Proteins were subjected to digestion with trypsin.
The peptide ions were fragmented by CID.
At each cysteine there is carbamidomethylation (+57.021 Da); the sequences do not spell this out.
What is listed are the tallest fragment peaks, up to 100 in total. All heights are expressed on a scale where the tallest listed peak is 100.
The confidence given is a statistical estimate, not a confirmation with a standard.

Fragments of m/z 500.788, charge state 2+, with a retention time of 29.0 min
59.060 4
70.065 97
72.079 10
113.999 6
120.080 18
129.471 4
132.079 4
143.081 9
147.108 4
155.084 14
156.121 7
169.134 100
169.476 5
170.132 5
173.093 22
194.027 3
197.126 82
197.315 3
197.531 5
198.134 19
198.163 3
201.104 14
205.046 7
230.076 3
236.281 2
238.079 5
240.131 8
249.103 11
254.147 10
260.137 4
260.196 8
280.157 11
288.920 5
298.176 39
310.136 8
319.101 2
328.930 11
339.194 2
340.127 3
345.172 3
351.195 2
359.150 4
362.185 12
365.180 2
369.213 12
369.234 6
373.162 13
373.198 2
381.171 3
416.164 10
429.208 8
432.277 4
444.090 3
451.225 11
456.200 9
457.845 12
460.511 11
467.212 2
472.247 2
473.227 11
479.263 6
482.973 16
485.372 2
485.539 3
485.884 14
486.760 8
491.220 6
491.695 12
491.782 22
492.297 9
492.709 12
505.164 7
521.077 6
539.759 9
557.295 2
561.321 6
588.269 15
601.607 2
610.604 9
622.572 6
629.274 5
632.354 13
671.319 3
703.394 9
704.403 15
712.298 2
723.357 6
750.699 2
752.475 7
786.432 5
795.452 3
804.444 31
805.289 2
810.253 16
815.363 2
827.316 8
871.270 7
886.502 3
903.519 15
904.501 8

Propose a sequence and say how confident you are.
PVTAAETAIK, 0.99

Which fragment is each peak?
70.07 P immonium; 72.08 V immonium; 143.08 AA internal; 169.13 a(2); 173.09 TA internal; 197.13 b(2); 260.20 y(2); 298.18 b(3); 369.21 b(4); 432.28 y(4); 491.78 precursor-18^2+; 561.32 y(5); 632.35 y(6); 703.39 y(7); 723.36 b(8)-18; 786.43 y(8)-18; 804.44 y(8); 886.50 y(9)-17; 903.52 y(9)

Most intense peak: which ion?
The ion at m/z 169.134 is a(2), corresponding to the first 2 residues (PV), charge 1+, minus CO.

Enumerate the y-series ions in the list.
y2, y4, y5, y6, y7, y8 and y9.